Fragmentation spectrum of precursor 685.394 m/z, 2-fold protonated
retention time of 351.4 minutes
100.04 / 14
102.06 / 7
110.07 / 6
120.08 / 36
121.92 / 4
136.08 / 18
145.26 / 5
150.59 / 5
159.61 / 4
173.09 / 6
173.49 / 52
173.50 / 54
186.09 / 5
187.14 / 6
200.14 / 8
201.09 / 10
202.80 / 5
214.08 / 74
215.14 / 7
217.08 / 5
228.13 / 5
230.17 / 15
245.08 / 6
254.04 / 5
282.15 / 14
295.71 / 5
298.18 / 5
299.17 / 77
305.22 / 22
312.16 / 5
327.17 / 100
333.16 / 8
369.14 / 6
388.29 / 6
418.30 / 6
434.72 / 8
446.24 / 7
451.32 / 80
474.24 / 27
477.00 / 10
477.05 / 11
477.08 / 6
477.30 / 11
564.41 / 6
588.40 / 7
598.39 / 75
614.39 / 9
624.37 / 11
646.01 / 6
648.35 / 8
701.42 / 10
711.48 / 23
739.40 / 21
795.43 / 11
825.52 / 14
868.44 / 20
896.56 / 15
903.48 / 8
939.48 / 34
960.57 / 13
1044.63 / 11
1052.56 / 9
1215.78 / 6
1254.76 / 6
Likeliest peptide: [Acetyl]-GNIFANLFK[TMTpro] (0.99)
Mods: acetylation on the N-terminus and a TMTpro tag on K9; Intensity explained: 54%; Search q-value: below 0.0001; Protein's organism: Mus musculus; Measured neutral mass: 1368.773 Da; Residues whose order the peaks leave open: none
Fragment ions:
| m/z | ion |
|---|---|
| 100.04 | b1 |
| 120.08 | immonium F |
| 186.09 | a2 |
| 200.14 | internal-NI-CO |
| 214.08 | b2 |
| 228.13 | internal-NI |
| 299.17 | a3 |
| 305.22 | whole tag |
| 327.17 | b3 |
| 333.16 | internal-FAN |
| 446.24 | a4 |
| 451.32 | y1 |
| 474.24 | b4 |
| 598.39 | y2 |
| 711.48 | y3 |
| 825.52 | y4 |
| 896.56 | y5 |

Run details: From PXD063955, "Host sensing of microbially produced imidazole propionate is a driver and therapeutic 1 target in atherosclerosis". Origin (species): Mus musculus. Cells lysed in 2% SDS/TCEP buffer with protease and phosphatase inhibitors, boiled, clarified; protein digested and analysed by LC-MS/MS on an Orbitrap Fusion, likely isobaric-labelled multiplexes with peptide fractions. Protein digestion was performed with trypsin. Setup: Orbitrap Fusion, HCD.